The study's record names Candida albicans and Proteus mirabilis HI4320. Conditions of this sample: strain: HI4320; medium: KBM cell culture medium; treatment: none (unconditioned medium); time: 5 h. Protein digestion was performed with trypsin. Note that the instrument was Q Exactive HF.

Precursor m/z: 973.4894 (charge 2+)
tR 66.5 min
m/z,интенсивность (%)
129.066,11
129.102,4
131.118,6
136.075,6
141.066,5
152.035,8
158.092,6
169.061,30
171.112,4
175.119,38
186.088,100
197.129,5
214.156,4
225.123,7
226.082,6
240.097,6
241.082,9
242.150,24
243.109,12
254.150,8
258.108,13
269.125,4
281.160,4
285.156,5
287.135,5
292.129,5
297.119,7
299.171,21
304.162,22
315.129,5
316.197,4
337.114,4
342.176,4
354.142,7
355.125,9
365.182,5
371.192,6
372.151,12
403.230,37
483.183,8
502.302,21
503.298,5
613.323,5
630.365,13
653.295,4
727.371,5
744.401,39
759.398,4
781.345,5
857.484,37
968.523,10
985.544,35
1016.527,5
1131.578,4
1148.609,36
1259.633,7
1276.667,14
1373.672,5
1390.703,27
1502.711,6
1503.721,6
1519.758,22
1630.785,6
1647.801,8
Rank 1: GQIQENQYQLNQVVER
ID confidence: very strong, 99%
Not ruled out: -
Molecular formula: C82H132N26O29; Bond coverage: 13 of 15; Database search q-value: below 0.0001; From protein: Cell division coordinator CpoB (cpoB, B4ESS6); Position in protein: 76-91; Taxon: Proteus mirabilis; Observed mass: 1944.964 Da
Fragment assignments: {"186.09": "b2", "744.40": "y6", "175.12": "y1", "403.23": "y3", "857.48": "y7", "1148.61": "y9", "985.54": "y8", "169.06": "b2-NH3", "1390.70": "y11", "242.15": "internal QI", "304.16": "y2", "1519.76": "y12", "299.17": "b3", "502.30": "y4", "1276.67": "y10", "258.11": "internal QE", "243.11": "internal NQ", "372.15": "internal QEN", "968.52": "y8-NH3", "1647.80": "y13", "354.14": "internal QEN-H2O", "1259.63": "y10-NH3", "158.09": "a2", "1630.79": "y13-NH3", "136.08": "imm. Y", "371.19": "internal IQE", "240.10": "internal QE-H2O", "781.35": "b7-NH3", "1373.67": "y11-NH3", "287.14": "y2-NH3", "727.37": "y6-NH3", "292.13": "internal QY", "342.18": "internal NQV", "1131.58": "y9-NH3", "214.16": "internal QI-CO", "653.30": "b6-NH3", "281.16": "b3-H2O"}